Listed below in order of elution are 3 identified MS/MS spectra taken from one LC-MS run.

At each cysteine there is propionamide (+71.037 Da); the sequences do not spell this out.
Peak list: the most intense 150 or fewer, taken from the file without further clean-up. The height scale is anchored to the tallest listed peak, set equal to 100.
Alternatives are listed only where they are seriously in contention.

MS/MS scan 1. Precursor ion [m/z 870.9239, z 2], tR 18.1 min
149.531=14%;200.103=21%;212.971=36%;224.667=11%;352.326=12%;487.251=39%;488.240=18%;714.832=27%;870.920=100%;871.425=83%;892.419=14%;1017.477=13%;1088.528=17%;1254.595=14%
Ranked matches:
#1 AQLGGPEAGKSEQ(+0.98)PENK 85%
#2 something unlisted 15%
Bond coverage: 5 of 16 | Protein match: Heat shock protein beta-1 (HSPB1, Q3T149) | Residues: 185-201 | Protein's organism: Bos taurus
Annotation: precursor(2+) (870.92) | precursor(2+) 13C (871.43) | y4 (487.25) | y14(2+) (714.83) | b2 (200.10) | y10 (1088.53) | b13 (1254.60) | y9 (1017.48)

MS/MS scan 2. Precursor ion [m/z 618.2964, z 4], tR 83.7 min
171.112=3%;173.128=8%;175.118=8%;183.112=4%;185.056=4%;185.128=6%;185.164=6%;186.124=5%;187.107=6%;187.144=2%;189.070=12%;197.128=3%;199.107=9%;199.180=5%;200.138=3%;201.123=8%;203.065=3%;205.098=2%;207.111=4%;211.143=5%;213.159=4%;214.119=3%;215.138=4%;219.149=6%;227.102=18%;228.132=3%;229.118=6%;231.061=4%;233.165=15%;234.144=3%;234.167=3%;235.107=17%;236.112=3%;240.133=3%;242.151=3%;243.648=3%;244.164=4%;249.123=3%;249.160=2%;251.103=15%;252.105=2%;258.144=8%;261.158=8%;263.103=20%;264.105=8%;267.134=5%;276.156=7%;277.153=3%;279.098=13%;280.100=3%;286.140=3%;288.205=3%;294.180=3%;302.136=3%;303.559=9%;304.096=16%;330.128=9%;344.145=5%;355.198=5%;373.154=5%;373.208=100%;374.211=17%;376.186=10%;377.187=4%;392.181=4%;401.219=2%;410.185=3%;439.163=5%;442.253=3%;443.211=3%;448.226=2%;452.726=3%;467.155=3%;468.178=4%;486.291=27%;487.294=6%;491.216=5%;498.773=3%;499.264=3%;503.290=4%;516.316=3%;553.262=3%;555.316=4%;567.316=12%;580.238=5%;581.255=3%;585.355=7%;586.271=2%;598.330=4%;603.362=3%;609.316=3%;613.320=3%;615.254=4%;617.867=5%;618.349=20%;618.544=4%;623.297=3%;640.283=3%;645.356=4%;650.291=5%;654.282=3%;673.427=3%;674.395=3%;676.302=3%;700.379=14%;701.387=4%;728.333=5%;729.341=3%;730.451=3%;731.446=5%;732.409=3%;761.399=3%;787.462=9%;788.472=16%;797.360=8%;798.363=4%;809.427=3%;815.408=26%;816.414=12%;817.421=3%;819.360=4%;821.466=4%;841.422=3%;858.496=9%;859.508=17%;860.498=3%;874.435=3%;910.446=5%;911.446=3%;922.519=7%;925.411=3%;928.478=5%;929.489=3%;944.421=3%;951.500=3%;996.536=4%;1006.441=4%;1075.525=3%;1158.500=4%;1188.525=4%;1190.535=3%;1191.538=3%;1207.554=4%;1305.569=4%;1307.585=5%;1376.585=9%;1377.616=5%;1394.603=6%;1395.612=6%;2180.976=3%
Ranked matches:
#1 GMDYLFSQHDLSFLDDVIPEK picked at isotope +1 99%
Bond coverage: 12 of 20 | Protein match: Electrogenic sodium bicarbonate cotransporter 1 (SLC4A4, Q9GL77) | Residues: 989-1009 | Protein's organism: Bos taurus
Annotation: y3 (373.21) | y4 (486.29) | y7 (815.41) | y3 13C (374.21) | b3 (304.10) | y6 (700.38) | b2 (189.07) | y7 13C (816.41) | int(FLD) (376.19) | b12-18 (1376.59) | int(DDV) (330.13) | y2-18 (258.14) | y5 (585.36) | y2 (276.16) | y4 13C (487.29) | y3(2+) (187.11) | b12 (1394.60) | b12 13C (1395.61) | a4 (439.16) | int(FLDD) (491.22) | y3-18 (355.20) | b5 (580.24) | int(LDD) (344.15) | b11 (1307.59) | int(DYL) (392.18) | int(FLD) 13C (377.19) | b14-17(2+) (819.36) | y6 13C (701.39) | y7 13C2 (817.42) | b4 (467.16) | int(LDDV) (443.21) | y4(2+) (243.65) | b11(2+) (654.28)

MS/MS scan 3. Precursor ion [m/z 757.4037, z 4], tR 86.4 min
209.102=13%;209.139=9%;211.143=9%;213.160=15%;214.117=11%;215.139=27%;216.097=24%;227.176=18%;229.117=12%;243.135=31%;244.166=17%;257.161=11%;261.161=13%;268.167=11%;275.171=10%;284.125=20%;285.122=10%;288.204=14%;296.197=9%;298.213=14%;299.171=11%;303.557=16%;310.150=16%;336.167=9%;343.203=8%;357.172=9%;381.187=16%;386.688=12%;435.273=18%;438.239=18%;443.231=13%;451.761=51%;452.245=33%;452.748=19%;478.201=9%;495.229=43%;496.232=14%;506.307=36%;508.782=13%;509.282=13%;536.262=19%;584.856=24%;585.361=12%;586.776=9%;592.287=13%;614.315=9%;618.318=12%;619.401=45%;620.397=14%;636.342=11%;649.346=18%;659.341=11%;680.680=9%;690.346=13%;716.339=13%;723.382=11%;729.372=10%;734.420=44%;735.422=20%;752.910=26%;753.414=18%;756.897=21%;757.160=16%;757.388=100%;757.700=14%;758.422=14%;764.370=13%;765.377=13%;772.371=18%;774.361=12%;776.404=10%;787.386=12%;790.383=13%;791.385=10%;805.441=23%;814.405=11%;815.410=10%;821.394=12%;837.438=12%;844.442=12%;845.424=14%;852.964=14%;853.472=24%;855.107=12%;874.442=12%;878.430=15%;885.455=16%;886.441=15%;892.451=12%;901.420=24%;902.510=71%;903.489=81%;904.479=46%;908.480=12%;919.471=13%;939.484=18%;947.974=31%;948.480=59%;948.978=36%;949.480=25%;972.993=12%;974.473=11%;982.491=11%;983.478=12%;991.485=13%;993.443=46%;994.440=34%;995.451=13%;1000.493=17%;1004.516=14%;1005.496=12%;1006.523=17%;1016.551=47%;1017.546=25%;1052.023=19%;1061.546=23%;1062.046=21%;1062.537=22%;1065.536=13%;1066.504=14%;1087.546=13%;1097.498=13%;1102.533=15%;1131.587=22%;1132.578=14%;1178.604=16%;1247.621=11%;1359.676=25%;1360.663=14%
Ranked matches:
#1 TAHANPPTLLLPVAHMLDGGDPADLAFLR picked at isotope +3 99%
Bond coverage: 18 of 28 | Protein match: Mannosyl-oligosaccharide glucosidase (MOGS, A0A3Q1M9D9) | Residues: 509-537 | Protein's organism: Bos taurus
Annotation: y8 (902.51) | y18(2+) 13C (948.48) | y8(2+) (451.76) | b10 (1016.55) | y5 (619.40) | y6 (734.42) | b5 (495.23) | y4 (506.31) | y18(2+) 13C2 (948.98) | b9(2+) (452.25) | y18(2+) (947.97) | y13 (1359.68) | y18(2+) 13C3 (949.48) | b10 13C (1017.55) | y7 (805.44) | b21(2+) (1061.55) | y11 (1131.59) | b21(2+) 13C (1062.05) | int(DPA) (284.13) | y6 13C (735.42) | b9(2+) 13C (452.75) | int(PVAHM) (536.26) | y18-17(2+) (939.48) | int(PVAHML) (649.35) | b8-18 (772.37) | y3 (435.27) | y9-17 (1000.49) | b3 (310.15) | b4 (381.19) | b9-18 (885.46) | b9-17 (886.44) | y19(2+) (1004.52) | b5 13C (496.23) | y2 (288.20) | b10(2+) (508.78) | b9-18(2+) (443.23) | b10(2+) 13C (509.28) | b6 (592.29) | b8 (790.38) | b8-18(2+) (386.69) | y15(2+) (814.41) | int(PVA) (268.17) | b8 13C (791.39) | b5-17 (478.20) | b7-18(2+) (336.17)

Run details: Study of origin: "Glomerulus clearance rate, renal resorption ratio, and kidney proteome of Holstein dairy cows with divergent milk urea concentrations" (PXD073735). The sample derives from Bos taurus. Conditions of this sample: strain: German Holstein; material: kidney cortex and medulla; medium: total mixed ration, 15% crude protein. Enzyme: trypsin. Mass spectrometer used: Q Exactive HF.